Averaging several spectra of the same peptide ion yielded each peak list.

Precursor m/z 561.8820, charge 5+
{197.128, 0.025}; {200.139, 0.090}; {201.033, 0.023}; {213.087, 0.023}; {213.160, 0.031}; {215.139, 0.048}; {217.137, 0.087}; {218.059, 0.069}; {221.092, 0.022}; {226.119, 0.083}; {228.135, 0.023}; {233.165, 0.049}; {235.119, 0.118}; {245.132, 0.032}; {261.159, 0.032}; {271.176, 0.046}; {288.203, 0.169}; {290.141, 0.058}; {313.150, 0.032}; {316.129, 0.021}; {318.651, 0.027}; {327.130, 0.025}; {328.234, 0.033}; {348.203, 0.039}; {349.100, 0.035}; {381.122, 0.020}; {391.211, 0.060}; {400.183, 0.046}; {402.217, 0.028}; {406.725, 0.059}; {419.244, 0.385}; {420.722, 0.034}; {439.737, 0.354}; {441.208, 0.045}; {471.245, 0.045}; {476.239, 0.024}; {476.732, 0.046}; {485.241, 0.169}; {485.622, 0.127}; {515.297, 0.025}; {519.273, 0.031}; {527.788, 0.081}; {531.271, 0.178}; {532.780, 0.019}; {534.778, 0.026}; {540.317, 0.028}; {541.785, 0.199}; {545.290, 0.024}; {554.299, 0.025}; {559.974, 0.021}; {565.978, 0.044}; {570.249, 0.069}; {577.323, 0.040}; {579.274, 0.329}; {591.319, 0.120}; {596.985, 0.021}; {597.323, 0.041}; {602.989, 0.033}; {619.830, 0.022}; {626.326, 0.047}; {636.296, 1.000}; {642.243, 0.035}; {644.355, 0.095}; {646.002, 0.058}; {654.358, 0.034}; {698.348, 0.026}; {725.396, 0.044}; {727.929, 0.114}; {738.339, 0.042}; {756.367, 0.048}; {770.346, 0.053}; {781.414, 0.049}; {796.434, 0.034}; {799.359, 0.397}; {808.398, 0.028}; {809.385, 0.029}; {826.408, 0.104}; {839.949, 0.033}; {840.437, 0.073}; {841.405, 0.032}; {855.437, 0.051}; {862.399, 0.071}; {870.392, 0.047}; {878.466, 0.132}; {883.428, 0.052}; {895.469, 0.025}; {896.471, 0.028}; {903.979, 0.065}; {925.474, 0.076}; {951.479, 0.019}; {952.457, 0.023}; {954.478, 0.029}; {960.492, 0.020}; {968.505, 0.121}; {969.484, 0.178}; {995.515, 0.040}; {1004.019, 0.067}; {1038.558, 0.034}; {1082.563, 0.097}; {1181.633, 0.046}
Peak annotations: 288.20 is y2 | 419.24 is y3 | 579.27 is y4 | 290.14 is y4(2+) | 636.30 is y5 | 318.65 is y5(2+) | 799.36 is y6 | 400.18 is y6(2+) | 870.39 is y7 | 200.14 is b2 | 328.23 is b3 | 540.32 is b5 | 654.36 is b6 | 840.44 is b7 | 420.72 is b7(2+) | 969.48 is b8 | 485.24 is b8(2+) | 1082.56 is b9 | 541.79 is b9(2+) | 1181.63 is b10 | 591.32 is b10(2+) | 619.83 is b11(2+) | 796.43 is b14(2+) | 839.95 is b15(2+) | 903.98 is b16(2+) | 602.99 is b16(3+) | 968.51 is b17(2+) | 646.00 is b17(3+) | 1004.02 is b18(2+) | 271.18 is y2-NH3 | 402.22 is y3-NH3 | 952.46 is b8-NH3 | 476.24 is b8-H2O(2+) | 476.73 is b8-NH3(2+) | 532.78 is b9-H2O(2+) | 895.47 is b16-NH3(2+) | 213.09 is internal PD | 213.16 is internal IV | 217.14 is internal ML-CO | 218.06 is internal GC(+57.02) | 221.09 is internal YG | 226.12 is internal PQ | 245.13 is internal ML | 313.15 is internal PQS | 316.13 is internal WE | 327.13 is internal PDN | 349.10 is internal GC(+57.02)M | 381.12 is internal YGC(+57.02) | 441.21 is internal PQSQ | 570.25 is internal PQSQE | 642.24 is internal PDNWE
Proposed peptide: AKKPDNWEIVGKPQSQEAYGC(+57.02)MLR
Probability correct: 0.99
Not ruled out: n/a
Intensity explained: 63% | Backbone bonds with an ion: 18 of 23 | Protein: Glutamate/aspartate import solute-binding protein (gltI, P37902) | Organism: Escherichia coli | Order taken from the database: A1-K2, P4-D5, K12-Q14, L23-R24

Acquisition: Species sampled: Escherichia coli. The experiment used HCD for fragmentation.